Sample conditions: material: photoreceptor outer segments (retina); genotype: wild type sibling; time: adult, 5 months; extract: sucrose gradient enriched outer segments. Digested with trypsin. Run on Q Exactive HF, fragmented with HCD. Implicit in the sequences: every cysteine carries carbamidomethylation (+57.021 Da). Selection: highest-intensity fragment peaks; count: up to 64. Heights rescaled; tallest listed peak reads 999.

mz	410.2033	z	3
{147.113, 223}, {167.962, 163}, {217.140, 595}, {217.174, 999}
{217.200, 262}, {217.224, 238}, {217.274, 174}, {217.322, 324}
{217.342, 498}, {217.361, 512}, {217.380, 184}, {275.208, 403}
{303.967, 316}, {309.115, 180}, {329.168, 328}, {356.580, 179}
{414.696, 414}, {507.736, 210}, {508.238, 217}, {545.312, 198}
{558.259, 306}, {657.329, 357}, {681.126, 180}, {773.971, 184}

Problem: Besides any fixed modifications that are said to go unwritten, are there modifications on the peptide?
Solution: No, there is none to report.

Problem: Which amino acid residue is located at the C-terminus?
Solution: Lysine [K].

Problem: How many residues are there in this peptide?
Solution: Its length is 10 residues.

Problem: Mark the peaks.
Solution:
ion	m/z
y1	147.113
y2	275.208
y7(2+)	414.696
y8(2+)	507.736
y8(2+) M+1	508.238
y9(2+)	558.259

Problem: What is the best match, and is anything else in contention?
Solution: LTWHEDGDKK (almost certain, 99%)

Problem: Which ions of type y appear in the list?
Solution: y1, y2, y7, y8 and y9.